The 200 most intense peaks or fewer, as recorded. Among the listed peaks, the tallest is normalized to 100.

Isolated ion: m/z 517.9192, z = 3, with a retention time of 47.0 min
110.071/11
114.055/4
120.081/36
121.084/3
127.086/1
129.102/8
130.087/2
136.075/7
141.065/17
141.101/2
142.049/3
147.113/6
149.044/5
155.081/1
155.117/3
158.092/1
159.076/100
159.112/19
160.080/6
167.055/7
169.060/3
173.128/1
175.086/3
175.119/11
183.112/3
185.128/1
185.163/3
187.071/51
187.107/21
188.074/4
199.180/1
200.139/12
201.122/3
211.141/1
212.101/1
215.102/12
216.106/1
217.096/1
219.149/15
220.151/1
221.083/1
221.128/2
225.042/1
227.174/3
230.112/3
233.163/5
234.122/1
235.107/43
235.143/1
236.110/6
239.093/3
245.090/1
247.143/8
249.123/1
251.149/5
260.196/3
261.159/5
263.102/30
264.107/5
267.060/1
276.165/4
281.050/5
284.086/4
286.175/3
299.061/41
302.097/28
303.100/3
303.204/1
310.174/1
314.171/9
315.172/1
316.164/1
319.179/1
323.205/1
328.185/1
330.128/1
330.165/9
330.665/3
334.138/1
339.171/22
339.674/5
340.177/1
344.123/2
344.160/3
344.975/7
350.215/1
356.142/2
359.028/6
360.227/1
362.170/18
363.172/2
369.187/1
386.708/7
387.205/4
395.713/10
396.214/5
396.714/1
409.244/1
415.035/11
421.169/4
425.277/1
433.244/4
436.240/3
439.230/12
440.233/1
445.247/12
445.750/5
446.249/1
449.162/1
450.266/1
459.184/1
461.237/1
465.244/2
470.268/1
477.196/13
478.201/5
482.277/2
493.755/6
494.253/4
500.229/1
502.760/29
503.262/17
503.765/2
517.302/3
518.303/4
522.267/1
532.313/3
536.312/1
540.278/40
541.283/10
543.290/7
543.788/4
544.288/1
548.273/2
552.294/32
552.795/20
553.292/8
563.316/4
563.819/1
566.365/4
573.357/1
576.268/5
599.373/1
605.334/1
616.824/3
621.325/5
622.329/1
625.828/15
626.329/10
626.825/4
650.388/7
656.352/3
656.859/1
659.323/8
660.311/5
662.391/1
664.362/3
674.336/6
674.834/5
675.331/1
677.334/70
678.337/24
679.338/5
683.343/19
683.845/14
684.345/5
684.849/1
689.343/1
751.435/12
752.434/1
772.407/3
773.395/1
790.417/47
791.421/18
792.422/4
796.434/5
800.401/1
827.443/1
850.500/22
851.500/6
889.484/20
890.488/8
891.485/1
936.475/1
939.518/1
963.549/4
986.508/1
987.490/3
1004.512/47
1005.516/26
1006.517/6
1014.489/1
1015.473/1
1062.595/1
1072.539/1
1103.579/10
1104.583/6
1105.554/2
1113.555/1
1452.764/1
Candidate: DADFVDVLHTYTR
Assignment confidence: 0.99
Modified residues: none | Molecular formula: C69H102N18O23 | Explained intensity: 76% | Backbone bonds with an ion: 11 of 12 | Source protein: Endothelial lipase (LIPG, Q9Y5X9) | Species: Homo sapiens | Observed mass: 1550.736 Da
Fragment annotation: 110.071 imm. H | 120.081 imm. F | 121.084 imm. F isotope | 136.075 imm. Y | 158.092 y1-NH3 | 159.076 a2 | 160.080 a2 isotope | 169.060 b2-H2O | 175.119 y1 | 187.071 b2 | 187.107 internal VD-CO | 188.074 b2 isotope | 215.102 internal VD | 216.106 internal VD isotope | 219.149 internal FV-CO | 220.151 internal FV-CO isotope | 235.107 internal DF-CO | 236.110 internal DF-CO isotope | 247.143 internal FV | 251.149 internal LH | 263.102 internal DF | 264.107 internal DF isotope | 276.165 y2 | 284.086 b3-H2O | 302.097 b3 | 303.100 b3 isotope | 314.171 internal VDV | 315.172 internal VDV isotope | 328.185 internal DVL | 330.165 y5-H2O(2+) | 330.665 y5-H2O(2+) isotope | 334.138 internal ADF | 339.171 y5(2+) | 339.674 y5(2+) isotope | 340.177 y5(2+) 2nd isotope | 350.215 internal VLH | 362.170 internal DFV | 363.172 internal DFV isotope | 386.708 y6-H2O(2+) | 395.713 y6(2+) | 396.214 y6(2+) isotope | 396.714 y6(2+) 2nd isotope | 421.169 a4 | 436.240 y7-H2O(2+) | 439.230 y3 | 440.233 y3 isotope | 445.247 y7(2+) | 445.750 y7(2+) isotope | 446.249 y7(2+) 2nd isotope | 449.162 b4 | 461.237 internal FVDV | 465.244 internal DVLH | 477.196 internal DFVD | 478.201 internal DFVD isotope | 493.755 y8-H2O(2+) | 494.253 y8-H2O(2+) isotope | 502.760 y8(2+) | 503.262 y8(2+) isotope | 503.765 y8(2+) 2nd isotope | 522.267 y4-H2O | 540.278 y4 | 541.283 y4 isotope | 543.290 y9-H2O(2+) | 543.788 y9-H2O(2+) isotope | 544.288 y9-H2O(2+) 2nd isotope | 552.294 y9(2+) | 552.795 y9(2+) isotope | 553.292 y9(2+) 2nd isotope | 616.824 y10-H2O(2+) | 625.828 y10(2+) | 626.329 y10(2+) isotope | 626.825 y10(2+) 2nd isotope | 659.323 y5-H2O | 660.311 y5-NH3 | 674.336 y11-H2O(2+) | 674.834 y11-H2O(2+) isotope | 675.331 y11-H2O(2+) 2nd isotope | 677.334 y5 | 678.337 y5 isotope | 679.338 y5 2nd isotope | 683.343 y11(2+) | 683.845 y11(2+) isotope | 684.345 y11(2+) 2nd isotope | 684.849 y11(2+) 3rd isotope | 772.407 y6-H2O | 773.395 y6-NH3 | 790.417 y6 | 791.421 y6 isotope | 792.422 y6 2nd isotope | 889.484 y7 | 890.488 y7 isotope | 891.485 y7 2nd isotope | 986.508 y8-H2O | 987.490 y8-NH3 | 1004.512 y8 | 1005.516 y8 isotope | 1006.517 y8 2nd isotope | 1103.579 y9 | 1104.583 y9 isotope

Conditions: Sample species: Homo sapiens. The fragments were produced by HCD.